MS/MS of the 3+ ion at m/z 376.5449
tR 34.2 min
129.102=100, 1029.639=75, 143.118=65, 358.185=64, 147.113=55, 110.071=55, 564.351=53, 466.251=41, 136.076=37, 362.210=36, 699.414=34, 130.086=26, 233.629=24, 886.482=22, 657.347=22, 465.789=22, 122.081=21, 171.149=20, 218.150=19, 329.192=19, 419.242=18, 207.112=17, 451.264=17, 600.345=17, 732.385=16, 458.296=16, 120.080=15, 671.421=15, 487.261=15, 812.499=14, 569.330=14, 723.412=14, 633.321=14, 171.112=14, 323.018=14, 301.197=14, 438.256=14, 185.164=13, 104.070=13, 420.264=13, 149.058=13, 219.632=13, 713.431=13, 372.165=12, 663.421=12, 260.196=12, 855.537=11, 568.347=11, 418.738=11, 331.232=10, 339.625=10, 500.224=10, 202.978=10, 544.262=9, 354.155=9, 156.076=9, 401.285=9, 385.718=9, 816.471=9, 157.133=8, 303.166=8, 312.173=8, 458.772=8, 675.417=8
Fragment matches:
147.11 → y(1) +K
260.20 → y(2) +L
458.30 → y(4) +PT
723.41 → y(6) +HQ
362.21 → y(6) 2+
886.48 → y(7) +Y
171.11 → b(2) +AV
129.10 → y(1)-H2O
130.09 → y(1)-NH3
568.35 → y(5)-H2O
569.33 → y(5)-NH3
143.12 → a(2)
372.17 → int(AYH)
500.22 → int(AYHQ)
110.07 → immonium H
136.08 → immonium Y
Best hit: AVAYHQPTLK
Assignment confidence: near certain, 99%
Modifications: none | Formula: C52H82N14O14 | Calculated mass: 1126.6135 Da | Precursor error: -0.6 ppm | Share of listed intensity explained: 37% | Protein match: Transient receptor potential cation channel subfamily V member 2 (TRPV2, Q9Y5S1)
Apparently also in the isolation window: RTAHVILRY (3+), giving b(3) 329.19, y(3) 451.26, b(4) 466.25, y(4) 564.35, y(5) 663.42

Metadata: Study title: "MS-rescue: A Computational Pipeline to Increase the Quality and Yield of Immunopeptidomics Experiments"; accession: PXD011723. In terms of species, the sample is from Homo sapiens. Peptides analyzed as is, no protease digest. The instrument was Orbitrap Fusion Lumos.